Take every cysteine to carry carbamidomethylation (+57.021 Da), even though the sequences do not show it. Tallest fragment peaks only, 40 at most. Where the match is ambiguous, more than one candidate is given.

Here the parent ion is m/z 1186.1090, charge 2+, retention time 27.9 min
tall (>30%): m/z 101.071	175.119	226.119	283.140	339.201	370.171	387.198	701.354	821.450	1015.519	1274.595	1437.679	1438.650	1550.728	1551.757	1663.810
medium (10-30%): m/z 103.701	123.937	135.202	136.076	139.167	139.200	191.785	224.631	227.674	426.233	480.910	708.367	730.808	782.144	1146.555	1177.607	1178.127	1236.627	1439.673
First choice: PGQSPQLLIYQMSNLASGVPDR
Probability: 0.50
Could also be: PGQSPQLLLYQMSNLASGVPDR (0.50)
These differ only by I and L, which have the same mass.
Fragment matches (top candidate): 101.071: immonium Q; 136.076: immonium Y; 175.119: y1; 226.119: internal-PQ; 283.140: b3; 339.201: internal-PQL; 370.171: b4; 387.198: y3; 426.233: internal-SPQL; 701.354: y7; 708.367: b7; 821.450: b8; 1015.519: y10; 1146.555: y11; 1437.679: y13

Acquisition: Peptides were produced with trypsin as the protease. Fragmentation by HCD; spectra measured on Q Exactive HF.